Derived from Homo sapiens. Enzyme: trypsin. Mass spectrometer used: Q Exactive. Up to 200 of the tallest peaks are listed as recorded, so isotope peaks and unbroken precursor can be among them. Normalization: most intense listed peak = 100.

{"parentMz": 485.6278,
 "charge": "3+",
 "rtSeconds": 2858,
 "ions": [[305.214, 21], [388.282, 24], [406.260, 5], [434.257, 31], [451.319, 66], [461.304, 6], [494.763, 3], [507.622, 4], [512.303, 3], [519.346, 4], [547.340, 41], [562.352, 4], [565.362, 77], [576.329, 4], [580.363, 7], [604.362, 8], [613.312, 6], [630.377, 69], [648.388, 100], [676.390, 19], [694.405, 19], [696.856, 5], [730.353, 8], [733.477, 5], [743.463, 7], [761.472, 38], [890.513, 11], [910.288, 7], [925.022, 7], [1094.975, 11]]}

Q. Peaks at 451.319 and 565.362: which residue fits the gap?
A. Observed difference: 114.043. Matching residue: asparagine (N). Residue mass: 114.043.

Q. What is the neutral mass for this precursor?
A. Subtract 1.00728 from the m/z and multiply the result by 3: 1453.862 Da.

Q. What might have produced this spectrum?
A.
1) [+304.2071]-EITLENK[+304.2071]: 0.99

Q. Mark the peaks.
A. y1+ at 451.32; y2+ at 565.36; y3+ at 694.41; b1+ at 434.26; b2+ at 547.34; b3+ at 648.39; b4+ at 761.47; b5+ at 890.51; y3-H2O+ at 676.39; b3-H2O+ at 630.38; b4-H2O+ at 743.46; a1+ at 406.26; a2+ at 519.35; a4+ at 733.48; whole tag at 305.21

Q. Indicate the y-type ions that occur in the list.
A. y1, y2 and y3.

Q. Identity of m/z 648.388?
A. The ion b3+ gives the peak at m/z 648.388; it corresponds to the first 3 residues (EIT), charge 1+.

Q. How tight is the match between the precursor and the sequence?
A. The calculated m/z equals 485.6285; accordingly, the error equals -1.5 ppm.

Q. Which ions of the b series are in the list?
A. b1, b2, b3, b4 and b5.